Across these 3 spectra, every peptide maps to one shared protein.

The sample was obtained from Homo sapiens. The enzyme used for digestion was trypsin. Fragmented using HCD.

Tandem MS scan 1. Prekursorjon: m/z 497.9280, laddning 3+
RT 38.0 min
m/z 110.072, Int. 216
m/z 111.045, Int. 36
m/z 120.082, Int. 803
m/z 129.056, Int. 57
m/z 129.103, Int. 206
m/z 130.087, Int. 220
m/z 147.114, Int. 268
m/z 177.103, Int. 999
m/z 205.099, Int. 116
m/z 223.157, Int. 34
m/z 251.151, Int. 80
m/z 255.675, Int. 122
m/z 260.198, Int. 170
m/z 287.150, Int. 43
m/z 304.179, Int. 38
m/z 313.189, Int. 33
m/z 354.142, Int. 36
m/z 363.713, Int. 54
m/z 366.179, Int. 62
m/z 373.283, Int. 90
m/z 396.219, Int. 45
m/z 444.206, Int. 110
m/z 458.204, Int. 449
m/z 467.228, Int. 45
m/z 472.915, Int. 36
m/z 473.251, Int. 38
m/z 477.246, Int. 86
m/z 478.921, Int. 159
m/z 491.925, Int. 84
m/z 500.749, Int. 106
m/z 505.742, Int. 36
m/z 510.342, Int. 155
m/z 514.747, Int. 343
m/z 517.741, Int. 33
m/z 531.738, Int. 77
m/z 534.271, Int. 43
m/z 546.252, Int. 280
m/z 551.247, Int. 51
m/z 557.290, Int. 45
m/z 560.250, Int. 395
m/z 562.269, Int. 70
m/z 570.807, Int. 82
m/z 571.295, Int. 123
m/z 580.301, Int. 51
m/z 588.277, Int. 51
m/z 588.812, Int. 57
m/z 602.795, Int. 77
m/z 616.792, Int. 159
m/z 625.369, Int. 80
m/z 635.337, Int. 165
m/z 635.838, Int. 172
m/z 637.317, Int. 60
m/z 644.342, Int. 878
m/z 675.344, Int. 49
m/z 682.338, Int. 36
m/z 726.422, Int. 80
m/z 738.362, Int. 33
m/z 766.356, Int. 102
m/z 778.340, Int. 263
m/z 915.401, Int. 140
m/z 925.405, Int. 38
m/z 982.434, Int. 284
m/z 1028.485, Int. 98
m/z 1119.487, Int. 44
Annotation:
147.114 → y1 +K
260.198 → y2 +I
373.283 → y3 +L
510.342 → y4 +H
255.675 → y4++
625.369 → y5 +D
313.189 → y5++
726.422 → y6 +T
363.713 → y6++
570.807 → y9++ +REE
644.342 → y10++ +F
478.921 → y11+++ +F
205.099 → b2 +GF
637.317 → b5 +FRE
766.356 → b6 +E
982.434 → b8 +TD
1119.487 → b9 +H
560.250 → b9++
616.792 → b10++ +L
129.103 → y1-H2O
130.087 → y1-NH3
635.337 → y10-H2O++
551.247 → b9-H2O++
177.103 → a2
738.362 → a6
491.925 → parent-H2O+++
223.157 → internal HL-CO
251.151 → internal HL
304.179 → internal FR
354.142 → internal TDH
366.179 → internal DHL
467.228 → internal TDHL
562.269 → internal FREE
110.072 → H immonium
120.082 → F immonium
635.838 → y10-H2O++ 13C
Suggested sequence: GFFREETDHLIK
Estimated confidence: almost certain

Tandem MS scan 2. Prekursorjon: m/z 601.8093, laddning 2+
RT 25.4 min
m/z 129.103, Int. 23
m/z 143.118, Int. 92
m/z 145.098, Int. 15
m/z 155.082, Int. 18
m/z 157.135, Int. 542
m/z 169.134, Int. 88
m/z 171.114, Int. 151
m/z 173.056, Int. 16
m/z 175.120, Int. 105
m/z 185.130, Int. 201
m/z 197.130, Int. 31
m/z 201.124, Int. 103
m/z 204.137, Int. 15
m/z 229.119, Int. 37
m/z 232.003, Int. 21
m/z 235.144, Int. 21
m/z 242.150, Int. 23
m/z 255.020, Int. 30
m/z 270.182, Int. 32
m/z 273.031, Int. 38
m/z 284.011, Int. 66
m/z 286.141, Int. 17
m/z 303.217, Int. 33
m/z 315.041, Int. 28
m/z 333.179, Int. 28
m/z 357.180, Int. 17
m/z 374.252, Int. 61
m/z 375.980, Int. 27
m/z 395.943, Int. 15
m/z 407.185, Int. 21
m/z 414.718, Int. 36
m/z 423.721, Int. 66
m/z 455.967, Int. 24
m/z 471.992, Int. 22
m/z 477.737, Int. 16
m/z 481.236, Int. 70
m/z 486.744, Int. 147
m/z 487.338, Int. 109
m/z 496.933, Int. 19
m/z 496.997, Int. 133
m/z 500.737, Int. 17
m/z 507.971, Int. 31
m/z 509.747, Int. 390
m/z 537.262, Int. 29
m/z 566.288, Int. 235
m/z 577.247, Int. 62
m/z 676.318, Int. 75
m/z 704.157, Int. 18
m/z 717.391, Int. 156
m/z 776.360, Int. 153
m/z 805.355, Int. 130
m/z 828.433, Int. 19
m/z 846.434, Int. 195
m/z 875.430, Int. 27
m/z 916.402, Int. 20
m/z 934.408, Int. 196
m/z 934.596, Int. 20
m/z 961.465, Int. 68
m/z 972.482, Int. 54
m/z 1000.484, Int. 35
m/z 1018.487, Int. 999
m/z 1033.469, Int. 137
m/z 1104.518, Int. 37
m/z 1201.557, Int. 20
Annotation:
175.120 → y1 +R
303.217 → y2 +K
374.252 → y3 +A
487.338 → y4 +L
717.391 → y6 +DD
846.434 → y7 +E
423.721 → y7++
961.465 → y8 +D
481.236 → y8++
1018.487 → y9 +G
509.747 → y9++
566.288 → y10++ +L
185.130 → b2 +AL
242.150 → b3 +G
357.180 → b4 +D
828.433 → y7-H2O
414.718 → y7-H2O++
1000.484 → y9-H2O
500.737 → y9-H2O++
157.135 → a2
143.118 → internal LG-CO
171.114 → internal LG
173.056 → internal GD
201.124 → internal DL-CO
229.119 → internal DL
286.141 → internal LGD
Suggested sequence: ALGDEDDLAKR
Estimated confidence: almost certain

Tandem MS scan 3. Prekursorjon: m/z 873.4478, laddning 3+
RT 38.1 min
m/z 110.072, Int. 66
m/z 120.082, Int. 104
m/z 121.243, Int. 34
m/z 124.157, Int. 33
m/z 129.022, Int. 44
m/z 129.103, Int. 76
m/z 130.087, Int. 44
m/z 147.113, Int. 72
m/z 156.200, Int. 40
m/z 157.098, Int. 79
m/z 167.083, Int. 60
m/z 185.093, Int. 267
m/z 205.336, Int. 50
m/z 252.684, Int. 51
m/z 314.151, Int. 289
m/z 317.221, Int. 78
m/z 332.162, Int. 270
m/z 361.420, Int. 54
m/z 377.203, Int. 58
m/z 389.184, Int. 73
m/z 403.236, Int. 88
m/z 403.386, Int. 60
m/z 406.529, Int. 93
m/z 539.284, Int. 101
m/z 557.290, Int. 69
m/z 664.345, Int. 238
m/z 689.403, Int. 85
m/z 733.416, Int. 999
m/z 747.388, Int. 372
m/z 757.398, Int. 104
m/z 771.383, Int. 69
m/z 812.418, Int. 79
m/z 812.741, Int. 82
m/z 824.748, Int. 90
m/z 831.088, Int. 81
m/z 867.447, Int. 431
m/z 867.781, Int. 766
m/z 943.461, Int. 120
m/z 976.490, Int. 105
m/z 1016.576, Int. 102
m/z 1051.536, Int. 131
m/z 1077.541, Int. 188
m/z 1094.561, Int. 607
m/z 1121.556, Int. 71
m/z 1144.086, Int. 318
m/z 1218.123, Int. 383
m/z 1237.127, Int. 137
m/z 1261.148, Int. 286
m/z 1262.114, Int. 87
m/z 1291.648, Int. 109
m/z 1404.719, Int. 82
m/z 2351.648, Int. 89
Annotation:
147.113 → y1 +K
377.203 → y3 +TE
733.416 → y6 +KEV
976.490 → y8 +NE
1077.541 → y9 +T
539.284 → y9++
664.345 → y11++ +IH
1094.561 → y18++
1144.086 → y19++ +V
1261.148 → y21++ +SF
185.093 → b2 +PS
332.162 → b3 +F
1291.648 → b11
1404.719 → b12 +I
771.383 → b13++ +H
943.461 → b16++ +TNE
1121.556 → b19++ +KEV
129.103 → y1-H2O
130.087 → y1-NH3
167.083 → b2-H2O
314.151 → b3-H2O
157.098 → a2
867.447 → parent-H2O+++
867.781 → parent-NH3+++
110.072 → H immonium
120.082 → F immonium
Suggested sequence: PSFVSYVRPEEIHTNEKEVTEK
Estimated confidence: almost certain

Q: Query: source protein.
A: Myotubularin-related protein 12 (MTMR12, Q9C0I1).

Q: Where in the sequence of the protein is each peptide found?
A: PSFVSYVRPEEIHTNEKEVTEK (18-39), GFFREETDHLIK (577-588), ALGDEDDLAKR (727-737).

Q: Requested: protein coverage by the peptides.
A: Coverage = 45/747 residues = 6%.